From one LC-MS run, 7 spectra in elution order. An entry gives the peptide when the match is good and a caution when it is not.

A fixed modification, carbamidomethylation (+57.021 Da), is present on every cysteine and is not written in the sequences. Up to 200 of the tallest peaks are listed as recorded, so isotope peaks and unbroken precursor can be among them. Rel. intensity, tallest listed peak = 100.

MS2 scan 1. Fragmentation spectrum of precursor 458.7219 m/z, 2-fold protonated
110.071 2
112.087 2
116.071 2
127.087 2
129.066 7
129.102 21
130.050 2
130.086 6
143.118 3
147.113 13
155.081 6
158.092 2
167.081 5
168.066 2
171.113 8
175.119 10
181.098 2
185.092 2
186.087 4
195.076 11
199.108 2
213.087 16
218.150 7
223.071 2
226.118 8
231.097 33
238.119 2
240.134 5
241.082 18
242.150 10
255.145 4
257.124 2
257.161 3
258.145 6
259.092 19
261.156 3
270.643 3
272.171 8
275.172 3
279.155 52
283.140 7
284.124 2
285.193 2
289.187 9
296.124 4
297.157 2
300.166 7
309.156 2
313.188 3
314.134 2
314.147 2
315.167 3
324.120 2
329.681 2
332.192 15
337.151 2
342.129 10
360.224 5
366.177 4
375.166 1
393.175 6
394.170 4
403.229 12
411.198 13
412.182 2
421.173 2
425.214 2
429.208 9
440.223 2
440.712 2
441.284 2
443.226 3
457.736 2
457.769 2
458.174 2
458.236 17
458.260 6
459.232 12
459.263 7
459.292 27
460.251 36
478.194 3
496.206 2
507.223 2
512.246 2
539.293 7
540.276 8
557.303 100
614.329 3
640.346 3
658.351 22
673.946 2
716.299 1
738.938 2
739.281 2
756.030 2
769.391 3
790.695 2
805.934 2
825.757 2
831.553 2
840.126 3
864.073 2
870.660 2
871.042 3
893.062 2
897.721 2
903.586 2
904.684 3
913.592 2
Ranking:
* EETPGAGQK | secure
PTMs: none
Peak identities: y6 557.30, y6(2+) 279.16, a2 231.10, y7 658.35, y1-H2O 129.10, b2 259.09, b2-H2O 241.08, y3 332.19, y1 147.11, PGAGQ internal 411.20, y4 403.23, b3-H2O 342.13, PGA internal 226.12, TP-CO internal 171.11, y6-NH3 540.28, PGAG internal 283.14, GA internal 129.07, y1-NH3 130.09, PG internal 155.08, y2-NH3 258.15, GQ internal 186.09, y5-NH3 443.23, y2 275.17, y3-NH3 315.17, y6-NH3(2+) 270.64, y7-H2O 640.35, y2-H2O 257.16, PG-CO internal 127.09, y7(2+) 329.68, TP-H2O internal 181.10, GAGQ internal 314.15, b5-H2O 496.21, TP internal 199.11, GQ-CO internal 158.09, AGQ internal 257.12

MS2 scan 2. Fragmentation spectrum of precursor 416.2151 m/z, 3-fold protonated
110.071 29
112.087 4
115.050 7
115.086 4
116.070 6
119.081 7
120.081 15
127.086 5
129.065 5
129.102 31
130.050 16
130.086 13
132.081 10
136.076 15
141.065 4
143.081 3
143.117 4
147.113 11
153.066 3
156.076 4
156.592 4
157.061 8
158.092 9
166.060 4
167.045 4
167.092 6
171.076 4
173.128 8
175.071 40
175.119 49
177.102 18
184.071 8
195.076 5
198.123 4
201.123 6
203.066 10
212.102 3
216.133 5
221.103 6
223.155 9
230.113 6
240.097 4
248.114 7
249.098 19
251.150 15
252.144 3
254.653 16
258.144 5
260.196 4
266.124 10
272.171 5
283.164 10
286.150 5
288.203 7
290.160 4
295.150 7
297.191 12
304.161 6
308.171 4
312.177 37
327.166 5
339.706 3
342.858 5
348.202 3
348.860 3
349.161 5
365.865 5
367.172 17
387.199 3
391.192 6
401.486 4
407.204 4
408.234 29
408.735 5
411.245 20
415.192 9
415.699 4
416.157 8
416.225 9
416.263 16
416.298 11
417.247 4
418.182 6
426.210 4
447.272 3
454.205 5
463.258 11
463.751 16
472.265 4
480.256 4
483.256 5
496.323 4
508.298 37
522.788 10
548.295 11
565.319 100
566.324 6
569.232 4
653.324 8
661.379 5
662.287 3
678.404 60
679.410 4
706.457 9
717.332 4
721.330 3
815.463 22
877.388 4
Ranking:
* N[Deamidated]STQHLGPVHR | secure
PTMs: deamidation on N1
Peak identities: y5 565.32, y6 678.40, y1 175.12, a2 175.07, y4 508.30, y2 312.18, y7(2+) 408.23, imm. H 110.07, y7 815.46, y3 411.25, TQH internal 367.17, y4(2+) 254.65, y8-NH3(2+) 463.75, HL internal 251.15, y5-NH3 548.30, QH internal 266.12, b2 203.07, y5(2+) 283.16, y9(2+) 522.79, HL-CO internal 223.16, y1-NH3 158.09, y2-NH3 295.15, y5+i 566.32, TQ internal 230.11, y7(2+)+i 408.74, STQH internal 454.21, y6-NH3 661.38, TQH-H2O internal 349.16, b5 569.23, y6+i 679.41, TQHL internal 480.26, HLG internal 308.17, y2(2+) 156.59, imm. R-NH3 112.09, y8(2+) 472.27, y9(3+) 348.86, TQ-H2O internal 212.10, y6(2+) 339.71, b7-H2O 721.33

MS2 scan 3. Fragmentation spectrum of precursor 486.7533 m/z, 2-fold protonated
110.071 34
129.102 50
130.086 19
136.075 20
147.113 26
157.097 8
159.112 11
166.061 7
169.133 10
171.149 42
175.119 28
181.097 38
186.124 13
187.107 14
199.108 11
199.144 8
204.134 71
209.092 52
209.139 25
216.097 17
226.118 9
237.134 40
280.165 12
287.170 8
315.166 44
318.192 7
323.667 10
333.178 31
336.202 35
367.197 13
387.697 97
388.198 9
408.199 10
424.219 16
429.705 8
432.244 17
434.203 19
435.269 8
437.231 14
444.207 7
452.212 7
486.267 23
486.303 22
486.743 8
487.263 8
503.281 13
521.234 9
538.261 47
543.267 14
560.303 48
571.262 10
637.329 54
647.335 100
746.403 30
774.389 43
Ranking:
* Q[Deamidated]PVSGAVEGK | secure
PTMs: deamidation on Q1
Peak identities: y7 647.34, y2 204.13, b2-H2O 209.09, y1-H2O 129.10, y6 560.30, y3-H2O 315.17, y3 333.18, y8 746.40, y1 147.11, y1-NH3 130.09, SGA internal 216.10, y4 432.24, y2-NH3 187.11, y2-H2O 186.12, y5 503.28, a2 199.11, b5-H2O 452.21
Apparently also in the isolation window: VVHVNGYGK, charge 2, m/z 486.77; its peaks: b2 199.14, b3 336.20, y3 367.20, y4 424.22, b4 435.27, y5 538.26, y6 637.33, y7 774.39

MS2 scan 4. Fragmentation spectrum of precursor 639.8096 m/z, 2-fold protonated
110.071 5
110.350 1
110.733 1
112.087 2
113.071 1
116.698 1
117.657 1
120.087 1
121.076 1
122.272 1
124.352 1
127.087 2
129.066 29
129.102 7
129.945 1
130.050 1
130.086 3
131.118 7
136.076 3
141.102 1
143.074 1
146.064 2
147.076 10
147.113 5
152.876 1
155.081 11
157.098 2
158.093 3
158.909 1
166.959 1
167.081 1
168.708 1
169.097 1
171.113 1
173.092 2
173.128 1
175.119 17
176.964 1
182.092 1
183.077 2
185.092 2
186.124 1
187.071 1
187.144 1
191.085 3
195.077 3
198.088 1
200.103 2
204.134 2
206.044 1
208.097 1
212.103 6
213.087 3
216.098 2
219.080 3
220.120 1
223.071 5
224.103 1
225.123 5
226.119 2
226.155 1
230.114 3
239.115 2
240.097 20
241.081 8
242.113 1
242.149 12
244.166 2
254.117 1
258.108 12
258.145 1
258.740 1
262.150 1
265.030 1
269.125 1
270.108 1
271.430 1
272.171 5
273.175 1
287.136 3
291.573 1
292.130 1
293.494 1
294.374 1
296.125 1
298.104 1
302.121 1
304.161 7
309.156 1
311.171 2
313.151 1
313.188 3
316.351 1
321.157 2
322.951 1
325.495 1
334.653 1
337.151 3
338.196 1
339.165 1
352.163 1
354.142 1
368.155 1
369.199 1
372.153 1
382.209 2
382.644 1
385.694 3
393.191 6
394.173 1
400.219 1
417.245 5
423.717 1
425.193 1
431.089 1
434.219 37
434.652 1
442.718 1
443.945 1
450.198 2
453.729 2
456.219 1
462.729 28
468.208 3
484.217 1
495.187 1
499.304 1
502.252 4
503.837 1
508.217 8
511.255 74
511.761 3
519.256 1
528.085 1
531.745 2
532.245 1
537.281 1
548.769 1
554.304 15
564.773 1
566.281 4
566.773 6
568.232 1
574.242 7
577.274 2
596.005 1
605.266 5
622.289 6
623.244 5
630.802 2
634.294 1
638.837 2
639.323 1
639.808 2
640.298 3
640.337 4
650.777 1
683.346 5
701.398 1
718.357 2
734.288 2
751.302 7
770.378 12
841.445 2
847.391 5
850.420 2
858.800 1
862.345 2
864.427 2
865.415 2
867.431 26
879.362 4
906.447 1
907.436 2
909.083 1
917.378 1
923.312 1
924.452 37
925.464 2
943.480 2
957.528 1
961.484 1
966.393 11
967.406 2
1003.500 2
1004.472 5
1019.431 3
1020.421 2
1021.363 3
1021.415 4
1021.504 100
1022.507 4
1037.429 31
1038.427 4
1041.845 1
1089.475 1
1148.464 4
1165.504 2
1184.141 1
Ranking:
* Q[Deamidated]QPGPSEHIER | favoured
* QQ[Deamidated]PGPSEHIER | outside chance
Localization is not certain.
Peak identities (best match): y9 1021.50, y9(2+) 511.26, y8 924.45, y7(2+) 434.22, y8(2+) 462.73, y7 867.43, b2-H2O 240.10, y1 175.12, y4 554.30, b2 258.11, y6 770.38, PG internal 155.08, b2-NH3 241.08, y2 304.16, y10-NH3(2+) 566.77, y9-NH3 1004.47, PGPSEH internal 605.27, y3 417.25, y5 683.35, imm. H 110.07, y9+i 1022.51, y10-H2O(2+) 566.28, y9-H2O(2+) 502.25, PGPSE internal 468.21, y9(2+)+i 511.76, y2-NH3 287.14, y6(2+) 385.69, y1-NH3 158.09, a2 230.11, b3-H2O 337.15, PG-CO internal 127.09, precursor(2+) 639.81, PS internal 185.09, PS-CO internal 157.10, imm. R-NH3 112.09, QP internal 226.12, y8-H2O(2+) 453.73, y9-H2O 1003.50, precursor-H2O(2+) 630.80, SEH internal 354.14, y4-NH3 537.28, GPS-H2O internal 224.10, PGPS internal 339.17, y8-H2O 906.45, GPS internal 242.11, PS-H2O internal 167.08, y3-NH3 400.22, b4-H2O 394.17

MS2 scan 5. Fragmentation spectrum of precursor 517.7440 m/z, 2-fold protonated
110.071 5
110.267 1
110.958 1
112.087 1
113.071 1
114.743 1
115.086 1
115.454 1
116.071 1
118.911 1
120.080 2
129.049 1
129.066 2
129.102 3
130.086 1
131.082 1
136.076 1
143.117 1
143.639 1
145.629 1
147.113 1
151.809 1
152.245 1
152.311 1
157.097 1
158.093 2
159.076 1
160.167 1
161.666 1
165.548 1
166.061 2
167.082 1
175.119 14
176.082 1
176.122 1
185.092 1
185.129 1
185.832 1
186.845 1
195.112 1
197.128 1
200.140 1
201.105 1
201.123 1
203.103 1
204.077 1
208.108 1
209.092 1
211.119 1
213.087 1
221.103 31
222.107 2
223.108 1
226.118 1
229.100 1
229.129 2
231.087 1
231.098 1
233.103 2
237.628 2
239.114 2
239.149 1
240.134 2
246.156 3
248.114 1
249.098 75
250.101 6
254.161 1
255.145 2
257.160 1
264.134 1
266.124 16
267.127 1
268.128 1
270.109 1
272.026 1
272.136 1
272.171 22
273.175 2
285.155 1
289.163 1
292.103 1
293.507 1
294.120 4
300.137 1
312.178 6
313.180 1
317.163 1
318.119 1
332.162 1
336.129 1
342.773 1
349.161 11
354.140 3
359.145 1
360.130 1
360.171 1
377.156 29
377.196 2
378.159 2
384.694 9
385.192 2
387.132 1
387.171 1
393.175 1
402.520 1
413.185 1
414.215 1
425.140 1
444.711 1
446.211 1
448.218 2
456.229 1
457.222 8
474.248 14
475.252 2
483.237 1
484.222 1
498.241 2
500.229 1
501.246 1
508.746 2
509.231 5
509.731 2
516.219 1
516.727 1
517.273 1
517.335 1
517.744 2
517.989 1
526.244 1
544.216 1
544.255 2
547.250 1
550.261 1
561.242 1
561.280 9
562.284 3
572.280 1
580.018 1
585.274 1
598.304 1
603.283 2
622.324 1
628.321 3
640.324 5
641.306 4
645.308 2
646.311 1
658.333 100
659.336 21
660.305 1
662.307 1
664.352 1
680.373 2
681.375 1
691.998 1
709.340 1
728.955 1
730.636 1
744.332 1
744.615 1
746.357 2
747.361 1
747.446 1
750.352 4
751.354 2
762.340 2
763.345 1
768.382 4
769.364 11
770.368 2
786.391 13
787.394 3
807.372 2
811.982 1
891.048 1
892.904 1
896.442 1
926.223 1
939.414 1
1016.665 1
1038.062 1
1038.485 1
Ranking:
* [Gln->pyro-Glu]-QHQPSPMAR | secure
PTMs: cyclisation to pyroglutamate on the N-terminus
Peak identities: y6 658.33, b2 249.10, a2 221.10, b3 377.16, y6+i 659.34, HQ internal 266.12, y4 474.25, y1 175.12, y7 786.39, a3 349.16, y7-NH3 769.36, y5 561.28, y7-H2O(2+) 384.69, y4-NH3 457.22, b2+i 250.10, y6-H2O 640.32, imm. H 110.07, precursor-NH3(2+) 509.23, y6-NH3 641.31, y7-H2O 768.38, y7+i 787.39, y2 246.16, y5+i 562.28, a2+i 222.11, b3+i 378.16, y4+i 475.25, y7-NH3+i 770.37, y1-NH3 158.09, precursor-NH3(2+)+i 509.73, y4(2+) 237.63, precursor(2+) 517.74, y2-NH3 229.13, y3 377.20, y5-NH3 544.26, y7-H2O(2+)+i 385.19, PS internal 185.09, PSPMA internal 484.22, PM internal 229.10, b3-H2O 359.15, PMA internal 300.14, PSPM internal 413.19, SPMA internal 387.17, QP internal 226.12, PS-CO internal 157.10, imm. R-NH3 112.09, PM-CO internal 201.11, y5-H2O(2+) 272.14, b5 561.24, b2-H2O 231.09, b3-NH3 360.13, y1+i 176.12, PS-H2O internal 167.08, HQ internal+i 267.13, b5-NH3 544.22, y3-NH3 360.17

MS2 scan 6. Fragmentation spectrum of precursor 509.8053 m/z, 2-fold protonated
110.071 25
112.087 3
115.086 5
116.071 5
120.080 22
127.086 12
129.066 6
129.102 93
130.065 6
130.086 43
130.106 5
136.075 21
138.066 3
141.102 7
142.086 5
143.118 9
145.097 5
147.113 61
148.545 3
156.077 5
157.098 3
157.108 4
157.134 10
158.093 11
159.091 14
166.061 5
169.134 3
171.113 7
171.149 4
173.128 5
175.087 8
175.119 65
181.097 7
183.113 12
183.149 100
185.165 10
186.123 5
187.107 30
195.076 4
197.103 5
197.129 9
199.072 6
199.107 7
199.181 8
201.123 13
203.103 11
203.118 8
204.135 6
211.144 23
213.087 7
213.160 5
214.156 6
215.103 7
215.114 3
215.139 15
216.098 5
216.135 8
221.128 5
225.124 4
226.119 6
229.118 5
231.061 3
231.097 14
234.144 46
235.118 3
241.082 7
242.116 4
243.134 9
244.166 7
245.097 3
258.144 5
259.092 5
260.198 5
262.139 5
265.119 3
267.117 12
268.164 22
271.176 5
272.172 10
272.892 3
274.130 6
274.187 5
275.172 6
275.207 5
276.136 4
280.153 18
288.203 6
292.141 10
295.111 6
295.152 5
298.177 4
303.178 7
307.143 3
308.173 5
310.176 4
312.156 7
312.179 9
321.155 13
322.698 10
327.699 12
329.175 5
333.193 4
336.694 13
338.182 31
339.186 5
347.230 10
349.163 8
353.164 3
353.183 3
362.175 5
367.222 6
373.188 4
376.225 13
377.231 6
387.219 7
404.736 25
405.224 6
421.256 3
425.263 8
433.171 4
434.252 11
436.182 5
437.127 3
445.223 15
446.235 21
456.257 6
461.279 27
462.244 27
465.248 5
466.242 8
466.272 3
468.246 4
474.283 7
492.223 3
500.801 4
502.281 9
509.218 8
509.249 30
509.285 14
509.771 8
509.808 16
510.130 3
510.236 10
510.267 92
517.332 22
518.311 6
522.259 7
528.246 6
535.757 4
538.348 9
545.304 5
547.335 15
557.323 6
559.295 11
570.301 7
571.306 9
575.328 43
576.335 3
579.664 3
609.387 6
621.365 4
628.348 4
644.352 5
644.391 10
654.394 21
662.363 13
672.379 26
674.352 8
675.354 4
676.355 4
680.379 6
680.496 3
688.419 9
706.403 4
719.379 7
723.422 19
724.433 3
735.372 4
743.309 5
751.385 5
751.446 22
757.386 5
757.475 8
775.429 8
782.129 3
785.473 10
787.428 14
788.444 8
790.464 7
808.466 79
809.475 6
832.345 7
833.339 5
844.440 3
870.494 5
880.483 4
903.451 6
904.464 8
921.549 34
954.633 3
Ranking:
* PLGPHGLLSK | secure
PTMs: none
Peak identities: a2 183.15, y1-H2O 129.10, y8 808.47, y1 147.11, y2 234.14, y1-NH3 130.09, y9 921.55, y9(2+) 461.28, b7 672.38, y8(2+) 404.74, imm. H 110.07, b2 211.14, y5 517.33, y7 751.45, b3 268.16, y6 654.39, b6(2+) 280.15, precursor(2+) 509.81, LS internal 201.12, y7(2+) 376.23, b7(2+) 336.69, y6(2+) 327.70, LS-H2O internal 183.11, b6 559.30, b8 785.47, GPH internal 292.14, y3 347.23, LG-CO internal 143.12, b5 502.28, a8 757.48, GPHG internal 349.16, y2-H2O 216.14, a5 474.28, LG internal 171.11, y7-H2O(2+) 367.22, LGPH internal 405.22, PHGLL internal 518.31, y8+i 809.48, HGL internal 308.17, LS-CO internal 173.13, y1-H2O+i 130.11, precursor-H2O(2+) 500.80, PH internal 235.12, HGLL internal 421.26

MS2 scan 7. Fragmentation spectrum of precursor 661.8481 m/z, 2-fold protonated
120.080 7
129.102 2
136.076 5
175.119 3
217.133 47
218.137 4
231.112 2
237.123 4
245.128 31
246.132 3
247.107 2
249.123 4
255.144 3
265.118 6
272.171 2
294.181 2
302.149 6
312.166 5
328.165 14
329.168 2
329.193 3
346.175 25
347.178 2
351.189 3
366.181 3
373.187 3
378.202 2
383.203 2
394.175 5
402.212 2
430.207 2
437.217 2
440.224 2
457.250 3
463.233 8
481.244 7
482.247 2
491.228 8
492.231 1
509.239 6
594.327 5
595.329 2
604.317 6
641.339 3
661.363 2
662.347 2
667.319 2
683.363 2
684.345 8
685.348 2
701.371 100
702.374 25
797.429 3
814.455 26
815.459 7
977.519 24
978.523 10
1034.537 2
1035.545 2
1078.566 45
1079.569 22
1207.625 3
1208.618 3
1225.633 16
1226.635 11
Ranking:
* PFTYLPFGAGPR | secure
PTMs: none
Peak identities: y7 701.37, a2 217.13, y10 1078.57, b2 245.13, y8 814.46, b3 346.18, y7+i 702.37, y9 977.52, y10+i 1079.57, y11 1225.63, b3-H2O 328.17, y11+i 1226.64, y9+i 978.52, y7-NH3 684.35, b4-H2O 491.23, imm. F 120.08, a4 481.24, y8+i 815.46, TY internal 265.12, b4 509.24, y6 604.32, PFG internal 302.15, y3-NH3 312.17, imm. Y 136.08, TY-CO internal 237.12, FT internal 249.12, a2+i 218.14, y5 457.25, y1 175.12, b2+i 246.13, PFGA internal 373.19, y2-NH3 255.14, y8-NH3 797.43, y11-H2O 1207.63, y7(2+) 351.19, y3 329.19, y7-NH3+i 685.35, y5-NH3 440.22, PFGAG internal 430.21, y2 272.17, TYL internal 378.20, b3+i 347.18, FT-H2O internal 231.11, b3-H2O+i 329.17, TY-H2O internal 247.11, y4-NH3 383.20, a4+i 482.25, b4-H2O+i 492.23

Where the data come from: This one is from Homo sapiens. Sample conditions: clinical group: histologically normal; time: adult; material: platelets; extract: SDS-PAGE gel protein fractionation; method: gel fractionation, LTQ Orbitrap Elite; fraction: 11. Proteolysis was carried out with trypsin. The spectra were recorded with HCD fragmentation.